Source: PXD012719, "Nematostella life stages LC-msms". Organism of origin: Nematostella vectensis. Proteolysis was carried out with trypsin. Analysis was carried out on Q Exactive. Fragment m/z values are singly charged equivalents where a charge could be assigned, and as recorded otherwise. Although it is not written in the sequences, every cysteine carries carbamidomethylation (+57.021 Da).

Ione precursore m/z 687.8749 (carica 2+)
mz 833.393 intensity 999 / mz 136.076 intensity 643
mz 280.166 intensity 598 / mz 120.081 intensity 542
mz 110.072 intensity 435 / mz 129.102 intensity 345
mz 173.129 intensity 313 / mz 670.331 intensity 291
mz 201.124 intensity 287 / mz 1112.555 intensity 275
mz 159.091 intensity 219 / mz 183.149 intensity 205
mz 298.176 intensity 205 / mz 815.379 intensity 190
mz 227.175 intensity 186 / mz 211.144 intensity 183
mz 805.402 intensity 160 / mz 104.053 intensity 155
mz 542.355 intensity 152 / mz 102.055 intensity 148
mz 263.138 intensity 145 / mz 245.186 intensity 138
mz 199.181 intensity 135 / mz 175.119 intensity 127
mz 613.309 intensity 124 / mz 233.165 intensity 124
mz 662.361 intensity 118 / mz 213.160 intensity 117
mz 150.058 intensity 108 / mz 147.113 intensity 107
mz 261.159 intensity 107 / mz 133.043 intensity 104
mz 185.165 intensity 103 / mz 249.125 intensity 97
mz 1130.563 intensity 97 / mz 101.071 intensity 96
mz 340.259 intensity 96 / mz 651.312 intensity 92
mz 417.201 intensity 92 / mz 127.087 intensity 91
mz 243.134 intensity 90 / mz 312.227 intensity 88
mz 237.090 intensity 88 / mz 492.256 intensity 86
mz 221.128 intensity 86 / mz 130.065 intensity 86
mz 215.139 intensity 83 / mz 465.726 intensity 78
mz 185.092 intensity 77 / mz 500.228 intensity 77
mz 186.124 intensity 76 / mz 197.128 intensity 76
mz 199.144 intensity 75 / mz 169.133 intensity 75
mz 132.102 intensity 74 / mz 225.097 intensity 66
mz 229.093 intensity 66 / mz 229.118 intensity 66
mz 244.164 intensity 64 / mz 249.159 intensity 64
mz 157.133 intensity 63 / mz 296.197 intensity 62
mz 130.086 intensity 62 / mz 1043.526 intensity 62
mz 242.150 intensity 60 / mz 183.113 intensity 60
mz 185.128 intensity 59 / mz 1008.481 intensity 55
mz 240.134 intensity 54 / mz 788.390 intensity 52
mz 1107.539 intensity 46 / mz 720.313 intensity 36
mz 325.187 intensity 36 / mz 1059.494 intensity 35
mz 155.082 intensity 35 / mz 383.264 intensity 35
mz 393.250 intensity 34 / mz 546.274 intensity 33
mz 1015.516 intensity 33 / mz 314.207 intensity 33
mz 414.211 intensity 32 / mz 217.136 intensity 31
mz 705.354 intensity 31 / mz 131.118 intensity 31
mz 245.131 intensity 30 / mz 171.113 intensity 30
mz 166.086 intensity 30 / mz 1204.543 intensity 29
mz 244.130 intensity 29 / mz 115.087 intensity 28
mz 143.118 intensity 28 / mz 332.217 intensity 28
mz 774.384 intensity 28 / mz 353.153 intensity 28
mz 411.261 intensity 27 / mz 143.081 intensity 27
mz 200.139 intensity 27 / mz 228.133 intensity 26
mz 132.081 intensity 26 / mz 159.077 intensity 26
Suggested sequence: HSQFIGYPLSLL - high
Formula: C66H99N15O17 | Mass error: +0.7 ppm | Intensity explained: 48% | Bonds covered: 10 of 11 | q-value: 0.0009 | Precursor neutral mass: 1373.735 Da | Specificity: one end was not made by the enzyme
Ions assigned: imm Q (101.071) | imm H (110.072) | imm F (120.081) | y1 (132.102) | imm Y (136.076) | b2 (225.097) | y2-H2O (227.175) | y2 (245.186) | internal-PLS-H2O (280.166) | internal-PLS (298.176) | y3-H2O (314.207) | y3 (332.217) | b3 (353.153) | internal-PLSL (411.261) | b7^2 (417.201) | b8^2 (465.726) | b4 (500.228) | y5 (542.355) | b5 (613.309) | b6 (670.331) | a7 (805.402) | b7-H2O (815.379) | b7 (833.393) | b9 (1043.526) | b10-H2O (1112.555) | b10 (1130.563)